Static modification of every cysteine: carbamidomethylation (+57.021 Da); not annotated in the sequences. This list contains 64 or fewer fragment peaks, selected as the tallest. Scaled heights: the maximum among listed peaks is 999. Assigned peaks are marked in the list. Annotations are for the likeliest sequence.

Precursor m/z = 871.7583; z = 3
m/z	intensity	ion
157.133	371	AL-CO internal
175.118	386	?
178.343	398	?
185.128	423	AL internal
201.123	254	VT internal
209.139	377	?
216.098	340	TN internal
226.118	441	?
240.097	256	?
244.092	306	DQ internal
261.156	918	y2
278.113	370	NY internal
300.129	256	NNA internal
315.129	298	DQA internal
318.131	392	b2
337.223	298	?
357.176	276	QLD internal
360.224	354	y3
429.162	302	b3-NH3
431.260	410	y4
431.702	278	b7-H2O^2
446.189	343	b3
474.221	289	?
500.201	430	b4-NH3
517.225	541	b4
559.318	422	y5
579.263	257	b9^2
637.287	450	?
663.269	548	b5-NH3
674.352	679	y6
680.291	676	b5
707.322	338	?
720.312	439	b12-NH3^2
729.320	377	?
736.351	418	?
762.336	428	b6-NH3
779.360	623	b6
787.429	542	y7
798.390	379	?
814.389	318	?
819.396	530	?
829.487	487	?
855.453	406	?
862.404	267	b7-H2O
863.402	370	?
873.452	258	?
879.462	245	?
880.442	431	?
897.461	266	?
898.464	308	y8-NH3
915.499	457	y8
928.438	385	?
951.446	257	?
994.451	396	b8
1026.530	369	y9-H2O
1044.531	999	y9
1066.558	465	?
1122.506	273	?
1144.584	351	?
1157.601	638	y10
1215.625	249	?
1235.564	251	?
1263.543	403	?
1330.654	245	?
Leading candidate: [+43.0058]-HHQAYVTNYNNALEQLDQAVNK (confidence 85%)
Modified residues: carbamylation on the N-terminus; Molecular formula: C112H169N35O38; Calculated mass: 2612.2368 Da; Mass error: +6.2 ppm; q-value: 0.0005; Measured neutral mass: 2612.253 Da

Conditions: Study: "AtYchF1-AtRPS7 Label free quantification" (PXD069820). The sample was prepared from Arabidopsis thaliana. Recorded for this sample: material: whole seedlings; time: 11 days old. Digestion enzyme: trypsin. Peptides were fragmented with HCD and the spectra were recorded on Orbitrap Fusion Lumos.